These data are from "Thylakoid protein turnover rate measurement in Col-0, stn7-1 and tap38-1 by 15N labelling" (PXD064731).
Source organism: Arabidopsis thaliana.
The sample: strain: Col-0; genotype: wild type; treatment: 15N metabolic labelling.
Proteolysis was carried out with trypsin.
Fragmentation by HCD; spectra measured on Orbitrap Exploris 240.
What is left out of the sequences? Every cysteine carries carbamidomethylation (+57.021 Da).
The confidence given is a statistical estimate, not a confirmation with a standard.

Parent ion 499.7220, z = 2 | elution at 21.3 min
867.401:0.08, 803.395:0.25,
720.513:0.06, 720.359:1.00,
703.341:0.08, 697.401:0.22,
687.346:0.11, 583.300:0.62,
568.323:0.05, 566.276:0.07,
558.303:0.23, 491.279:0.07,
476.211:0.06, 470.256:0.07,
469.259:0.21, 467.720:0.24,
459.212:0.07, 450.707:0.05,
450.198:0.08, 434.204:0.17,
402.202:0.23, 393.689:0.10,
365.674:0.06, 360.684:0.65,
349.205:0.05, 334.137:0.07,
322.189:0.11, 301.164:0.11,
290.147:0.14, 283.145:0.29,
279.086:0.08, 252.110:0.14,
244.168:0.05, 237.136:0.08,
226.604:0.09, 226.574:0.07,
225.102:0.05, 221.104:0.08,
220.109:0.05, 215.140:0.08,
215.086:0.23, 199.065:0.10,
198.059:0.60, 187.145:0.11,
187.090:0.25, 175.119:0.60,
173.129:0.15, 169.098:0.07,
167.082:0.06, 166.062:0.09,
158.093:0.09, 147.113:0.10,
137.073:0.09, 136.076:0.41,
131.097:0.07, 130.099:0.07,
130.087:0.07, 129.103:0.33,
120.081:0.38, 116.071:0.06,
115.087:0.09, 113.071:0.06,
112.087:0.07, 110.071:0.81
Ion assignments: 175.119 y1 +R; 322.189 y2 +F; 469.259 y3 +F; 583.300 y4 +N; 720.359 y5 +H; 360.684 y5^2; 867.401 y6 +M(+15.99); 434.204 y6^2; 279.086 b2 +MM(+15.99); 158.093 y1-17; 566.276 y4-17; 703.341 y5-17; 803.395 y6-64; 402.202 y6-64^2; 215.086 b2-64; 467.720 precursor-64^2; 252.110 internal HN; 110.071 Imm-H; 112.087 Imm-R-17; 120.081 Imm-F
Possible identities:
1. MM(+15.99)HNFFR (95%)
Mods: oxidation on M2
Chemical formula: C44H63N13O10S2
Calculated mass: 997.4262 Da
Mass error: +3.2 ppm
Backbone bonds with an ion: 6 of 6
Source protein: NAD(P)H-quinone oxidoreductase subunit H, chloroplastic (ndhH, P56753)
Protein positions: 153-159